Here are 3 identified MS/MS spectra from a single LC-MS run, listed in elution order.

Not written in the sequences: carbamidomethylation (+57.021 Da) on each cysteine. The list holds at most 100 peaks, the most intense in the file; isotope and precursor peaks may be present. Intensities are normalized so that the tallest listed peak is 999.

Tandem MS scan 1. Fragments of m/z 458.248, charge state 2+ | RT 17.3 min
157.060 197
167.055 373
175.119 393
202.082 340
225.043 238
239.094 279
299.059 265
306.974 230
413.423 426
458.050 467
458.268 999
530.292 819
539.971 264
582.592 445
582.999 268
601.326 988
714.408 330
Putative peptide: NSLAPQGTK
Match probability: 90%
Other possibilities: none close
Modifications: none
Theoretical neutral mass: 914.4821 Da
Species: Mus musculus
Order not fixed by the main ion series: N1-S2, P5-K9
Peak identities:
202.08	b_2
530.29	y_5
601.33	y_6
714.41	y_7

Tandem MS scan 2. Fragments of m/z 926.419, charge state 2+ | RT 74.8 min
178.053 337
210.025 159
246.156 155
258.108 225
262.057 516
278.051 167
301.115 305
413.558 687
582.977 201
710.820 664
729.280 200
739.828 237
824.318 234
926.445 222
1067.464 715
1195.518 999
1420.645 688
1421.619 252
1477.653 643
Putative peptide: TSSVGPGAGAGSVMGCTEAR
Match probability: 90%
Other possibilities: none close
Modifications: only the fixed ones
Theoretical neutral mass: 1850.8251 Da
Species: Mus musculus
Order not fixed by the main ion series: T1-G5, P6-A8, G9-A10, G11-T17, A19-R20
Peak identities:
246.16	y_2
258.11	b_3-H2O
710.82	y_15^2+
1067.46	y_10
1195.52	y_12
1420.65	y_15
1477.65	b_17

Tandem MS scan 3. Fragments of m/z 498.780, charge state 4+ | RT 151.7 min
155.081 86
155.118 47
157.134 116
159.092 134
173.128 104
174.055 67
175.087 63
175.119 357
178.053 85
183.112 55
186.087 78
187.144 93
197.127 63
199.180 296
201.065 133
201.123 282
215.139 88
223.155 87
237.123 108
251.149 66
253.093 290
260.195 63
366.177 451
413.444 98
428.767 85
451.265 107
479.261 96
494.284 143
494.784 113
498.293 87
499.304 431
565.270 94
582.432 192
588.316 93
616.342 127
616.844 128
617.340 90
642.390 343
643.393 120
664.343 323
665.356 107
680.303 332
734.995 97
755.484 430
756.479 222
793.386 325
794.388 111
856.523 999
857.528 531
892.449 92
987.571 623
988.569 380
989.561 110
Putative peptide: ILDHLGQEVMTLERPLK
Match probability: 90%
Other possibilities: none close
Modifications: none
Theoretical neutral mass: 1991.0874 Da
Species: Mus musculus
Order not fixed by the main ion series: I1-H4, L5-V9, E13-P15, L16-K17
Peak identities:
199.18	a_2
260.20	y_2
366.18	int. LDH
428.77	y_7^2+
451.27	a_4
479.26	b_4
494.28	y_8^2+
494.78	y_8^2+ M+1
642.39	y_5
643.39	y_5 M+1
755.48	y_6
856.52	y_7
857.53	y_7 M+1
987.57	y_8
988.57	y_8 M+1

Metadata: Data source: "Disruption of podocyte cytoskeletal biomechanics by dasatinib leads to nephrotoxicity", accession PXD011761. The sample analysed here came from Mus musculus. The study asks how the kinase inhibitor dasatinib injures kidney podocytes and causes glomerular toxicity. Differentiated, conditionally immortalized mouse podocytes were treated for 1 h with 2 µM dasatinib or DMSO vehicle (3 replicates each). Tyrosine-phosphorylated proteins were enriched and quantified by label-free spectral counting. Conditions of this sample: strain: conditionally immortalized mouse podocyte line; material: differentiated podocytes (cultured cells); treatment: dasatinib; dose: 2 µM; time: 1 h treatment; extract: phosphotyrosine immunoprecipitation, in-gel trypsin digest. Protein digestion was performed with trypsin. Instrument = Q Exactive.